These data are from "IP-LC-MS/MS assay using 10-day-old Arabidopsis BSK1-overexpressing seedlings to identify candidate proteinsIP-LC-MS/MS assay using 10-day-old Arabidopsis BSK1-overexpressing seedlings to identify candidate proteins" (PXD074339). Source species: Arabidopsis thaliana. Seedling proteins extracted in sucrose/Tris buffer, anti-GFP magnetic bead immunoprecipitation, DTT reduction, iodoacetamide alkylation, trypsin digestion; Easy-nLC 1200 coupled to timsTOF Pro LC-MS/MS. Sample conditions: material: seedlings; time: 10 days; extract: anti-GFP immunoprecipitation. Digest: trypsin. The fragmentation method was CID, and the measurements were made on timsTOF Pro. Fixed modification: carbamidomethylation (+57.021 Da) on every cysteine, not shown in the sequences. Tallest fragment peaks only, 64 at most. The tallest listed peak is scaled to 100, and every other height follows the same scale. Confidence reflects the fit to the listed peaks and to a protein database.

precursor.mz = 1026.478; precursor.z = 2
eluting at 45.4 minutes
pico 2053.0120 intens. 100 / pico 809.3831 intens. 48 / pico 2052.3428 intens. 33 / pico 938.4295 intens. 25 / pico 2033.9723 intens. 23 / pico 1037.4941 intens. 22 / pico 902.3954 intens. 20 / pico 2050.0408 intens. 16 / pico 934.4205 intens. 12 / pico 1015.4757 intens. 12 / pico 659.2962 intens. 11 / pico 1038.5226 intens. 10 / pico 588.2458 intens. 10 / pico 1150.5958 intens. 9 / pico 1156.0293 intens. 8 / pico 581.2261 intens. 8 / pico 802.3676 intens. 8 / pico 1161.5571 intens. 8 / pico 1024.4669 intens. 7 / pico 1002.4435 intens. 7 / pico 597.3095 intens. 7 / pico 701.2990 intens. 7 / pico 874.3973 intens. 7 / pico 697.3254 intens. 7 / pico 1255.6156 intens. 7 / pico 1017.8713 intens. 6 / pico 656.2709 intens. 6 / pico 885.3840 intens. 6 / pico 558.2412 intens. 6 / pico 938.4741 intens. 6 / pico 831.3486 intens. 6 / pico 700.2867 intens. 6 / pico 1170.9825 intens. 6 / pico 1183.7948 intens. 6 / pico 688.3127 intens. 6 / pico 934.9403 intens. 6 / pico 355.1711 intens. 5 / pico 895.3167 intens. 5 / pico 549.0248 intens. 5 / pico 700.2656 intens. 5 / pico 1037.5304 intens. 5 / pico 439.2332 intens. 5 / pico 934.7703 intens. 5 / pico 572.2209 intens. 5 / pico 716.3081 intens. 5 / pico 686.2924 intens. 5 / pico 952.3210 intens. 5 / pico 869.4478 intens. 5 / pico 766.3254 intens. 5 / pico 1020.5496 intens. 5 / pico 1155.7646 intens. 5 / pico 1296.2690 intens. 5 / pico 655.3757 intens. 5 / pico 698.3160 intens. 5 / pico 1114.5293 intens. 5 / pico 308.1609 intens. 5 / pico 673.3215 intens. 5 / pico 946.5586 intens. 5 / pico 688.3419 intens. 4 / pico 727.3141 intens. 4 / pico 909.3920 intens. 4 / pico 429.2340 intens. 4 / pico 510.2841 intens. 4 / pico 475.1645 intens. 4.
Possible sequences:
  ALCNEAGWIVEPDGTTYR: 99%
Mods: only the fixed ones
Formula: C89H134N24O30S
Monoisotopic mass: 2050.9418 Da
Cleavages seen: 10 of 17
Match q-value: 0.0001
Assignments:
439.2332,y3
475.1645,int(CNEA)
588.2458,b5
597.3095,y5
659.2962,b6
688.3127,a7
688.3419,y12-H2O 2+
716.3081,b7
809.3831,y7
874.3973,a8
902.3954,b8
934.4205,y16 2+
938.4295,y8
1015.4757,b9
1037.4941,y9
1114.5293,b10
1150.5958,y10